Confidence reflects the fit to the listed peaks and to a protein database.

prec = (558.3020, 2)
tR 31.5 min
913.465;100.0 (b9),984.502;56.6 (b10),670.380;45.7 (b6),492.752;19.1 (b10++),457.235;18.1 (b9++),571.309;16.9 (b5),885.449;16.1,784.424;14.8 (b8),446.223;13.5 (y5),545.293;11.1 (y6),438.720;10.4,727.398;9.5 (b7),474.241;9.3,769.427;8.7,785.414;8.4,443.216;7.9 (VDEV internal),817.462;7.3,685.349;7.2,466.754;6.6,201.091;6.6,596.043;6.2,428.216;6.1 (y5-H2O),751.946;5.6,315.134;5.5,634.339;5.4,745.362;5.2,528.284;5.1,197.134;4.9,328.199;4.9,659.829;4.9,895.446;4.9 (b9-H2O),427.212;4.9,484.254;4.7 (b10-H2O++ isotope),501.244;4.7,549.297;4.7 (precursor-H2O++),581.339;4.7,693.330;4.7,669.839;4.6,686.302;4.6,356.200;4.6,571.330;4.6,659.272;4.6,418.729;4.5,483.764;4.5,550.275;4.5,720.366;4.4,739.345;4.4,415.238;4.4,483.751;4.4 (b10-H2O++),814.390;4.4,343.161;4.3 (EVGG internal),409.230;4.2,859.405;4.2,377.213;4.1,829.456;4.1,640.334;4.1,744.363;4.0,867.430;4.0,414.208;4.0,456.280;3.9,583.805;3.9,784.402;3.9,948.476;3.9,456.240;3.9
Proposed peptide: VKVDEVGGEAL
Match confidence: very high
Modified residues: none
Elemental formula: C48H82N12O18
Monoisotopic mass: 1114.5870 Da
Mass error: +2.2 ppm
Explained intensity: 57%
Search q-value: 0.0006
Residues whose order the peaks leave open: V1-E5

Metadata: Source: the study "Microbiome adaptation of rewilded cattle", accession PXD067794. The biological source of the sample is Bos taurus. Recorded for this sample: material: feces; setting: rewilded free-ranging herd, forest and coastal foraging; extract: microbial cell protein, in-gel tryptic digest. The digest was prepared with trypsin. The instrument used was timsTOF Pro.